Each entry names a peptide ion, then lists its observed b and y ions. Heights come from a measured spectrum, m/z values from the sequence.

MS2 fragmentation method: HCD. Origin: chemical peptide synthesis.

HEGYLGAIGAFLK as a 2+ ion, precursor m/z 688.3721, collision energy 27
* (147.113,17) "y1"
* (260.197,16) "y2"
* (267.109,98) "b2"
* (324.130,9) "b3"
* (364.672,1) "b7++"
* (407.265,11) "y3"
* (421.214,3) "b8++"
* (449.725,13) "b9++"
* (478.302,4) "y4"
* (485.243,12) "b10++"
* (487.194,21) "b4"
* (535.324,20) "y5"
* (558.777,5) "b11++"
* (600.278,21) "b5"
* (619.843,2) "y12++"
* (648.408,10) "y6"
* (657.299,4) "b6"
* (719.445,5) "y7"
* (728.336,11) "b7"
* (776.466,35) "y8"
* (841.420,13) "b8"
* (889.551,26) "y9"
* (898.442,8) "b9"
* (969.479,25) "b10"
* (1052.614,10) "y10"
* (1109.635,100) "y11"
* (1116.547,28) "b11"
* (1229.631,16) "b12"
* (1238.678,48) "y12"

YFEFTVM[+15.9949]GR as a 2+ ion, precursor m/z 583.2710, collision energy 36
* (175.119,39) "y1"
* (232.140,30) "y2"
* (311.139,94) "b2"
* (363.684,6) "y6++"
* (379.176,33) "y3"
* (440.182,24) "b3"
* (478.244,36) "y4"
* (579.292,82) "y5"
* (726.360,100) "y6"
* (855.403,94) "y7"
* (1002.471,24) "y8"

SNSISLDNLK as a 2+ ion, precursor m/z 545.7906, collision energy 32
* (147.113,5) "y1"
* (202.082,42) "b2"
* (260.197,4) "y2"
* (289.114,21) "b3"
* (374.240,10) "y3"
* (402.198,1) "b4"
* (489.267,14) "y4"
* (602.351,13) "y5"
* (689.383,100) "y6"
* (802.467,22) "y7"
* (889.499,39) "y8"

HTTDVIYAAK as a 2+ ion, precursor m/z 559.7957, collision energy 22
* (147.113,24) "y1"
* (218.150,19) "y2"
* (239.114,86) "b2"
* (289.187,10) "y3"
* (415.706,10) "b7++"
* (451.224,19) "b8++"
* (452.250,14) "y4"
* (455.188,14) "b4"
* (554.257,10) "b5"
* (565.334,5) "y5"
* (664.403,14) "y6"
* (667.341,14) "b6"
* (779.430,10) "y7"
* (830.404,14) "b7"
* (880.477,100) "y8"
* (901.441,19) "b8"
* (972.479,24) "b9"
* (981.525,81) "y9"

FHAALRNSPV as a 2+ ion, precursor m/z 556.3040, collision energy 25
* (118.086,11) "y1"
* (215.139,44) "y2"
* (285.135,82) "b2"
* (343.203,7) "y6++"
* (356.172,21) "b3"
* (427.209,8) "b4"
* (449.238,10) "b8++"
* (482.770,41) "y9++"
* (497.764,17) "b9++"
* (572.315,5) "y5"
* (685.399,8) "y6"
* (756.436,27) "y7"
* (810.437,5) "b7"
* (827.473,100) "y8"
* (897.469,16) "b8"

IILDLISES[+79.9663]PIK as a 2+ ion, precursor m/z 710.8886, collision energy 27
* (147.113,8) "y1"
* (227.175,67) "b2"
* (340.259,6) "b3"
* (357.250,5) "y3"
* (455.286,31) "b4"
* (524.248,8) "y4"
* (568.370,17) "b5"
* (597.805,3) "y10++"
* (653.291,4) "y5"
* (681.455,4) "b6"
* (740.323,44) "y6"
* (853.407,39) "y7"
* (966.491,26) "y8"
* (1081.518,48) "y9"
* (1194.602,100) "y10"
* (1307.686,6) "y11"

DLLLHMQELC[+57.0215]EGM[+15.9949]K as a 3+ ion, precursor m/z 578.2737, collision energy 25
* (229.118,29) "b2"
* (320.625,2) "y5++"
* (342.202,4) "b3"
* (351.170,3) "y3"
* (377.167,4) "y6++"
* (480.212,6) "y4"
* (490.747,5) "b8++"
* (547.289,2) "b9++"
* (639.767,17) "y10++"
* (640.243,17) "y5"
* (696.309,35) "y11++"
* (723.386,2) "b6"
* (752.852,100) "y12++"
* (851.444,3) "b7"
* (882.370,4) "y7"
* (980.487,15) "b8"
* (1093.571,3) "b9"
* (1141.469,4) "y9"

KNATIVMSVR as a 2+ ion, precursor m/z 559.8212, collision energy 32
* (175.119,24) "y1"
* (243.145,10) "b2"
* (274.187,3) "y2"
* (296.168,7) "y5++"
* (314.182,8) "b3"
* (361.219,6) "y3"
* (415.230,3) "b4"
* (438.752,1) "y8++"
* (492.260,20) "y4"
* (528.314,11) "b5"
* (591.328,45) "y5"
* (627.382,2) "b6"
* (704.412,36) "y6"
* (758.423,1) "b7"
* (805.460,47) "y7"
* (845.455,2) "b8"
* (876.497,70) "y8"
* (944.523,3) "b9"
* (990.540,100) "y9"

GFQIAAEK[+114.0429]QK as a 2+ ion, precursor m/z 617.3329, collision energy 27
* (147.113,4) "y1"
* (205.097,14) "b2"
* (275.171,4) "y2"
* (333.156,58) "b3"
* (394.717,2) "y6++"
* (446.240,14) "b4"
* (451.259,2) "y7++"
* (515.288,11) "y8++"
* (517.309,13) "y3"
* (588.314,5) "b6"
* (588.822,4) "y9++"
* (646.352,20) "y4"
* (717.389,51) "y5"
* (788.426,100) "y6"
* (901.510,55) "y7"
* (959.495,2) "b8"
* (1029.569,7) "y8"
* (1087.553,2) "b9"

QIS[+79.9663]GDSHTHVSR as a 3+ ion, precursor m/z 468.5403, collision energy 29
* (175.119,16) "y1"
* (242.150,7) "b2"
* (249.643,33) "y4++"
* (262.151,30) "y2"
* (300.167,33) "y5++"
* (361.219,48) "y3"
* (368.696,34) "y6++"
* (412.212,100) "y7++"
* (469.726,45) "y8++"
* (498.236,30) "y9++"
* (498.278,48) "y4"
* (581.735,26) "y10++"
* (599.326,71) "y5"

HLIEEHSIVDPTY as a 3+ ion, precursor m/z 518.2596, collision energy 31
* (182.081,80) "y1"
* (251.150,24) "b2"
* (283.129,6) "y2"
* (364.234,4) "b3"
* (380.193,16) "b6++"
* (423.709,51) "b7++"
* (480.251,20) "b8++"
* (493.277,5) "b4"
* (529.785,14) "b9++"
* (587.299,100) "b10++"
* (622.320,9) "b5"
* (635.825,5) "b11++"
* (686.349,2) "b12++"
* (708.356,7) "y12++"
* (759.378,4) "b6"
* (846.410,4) "b7"
* (959.495,3) "b8"
* (1058.563,4) "b9"
* (1173.590,6) "b10"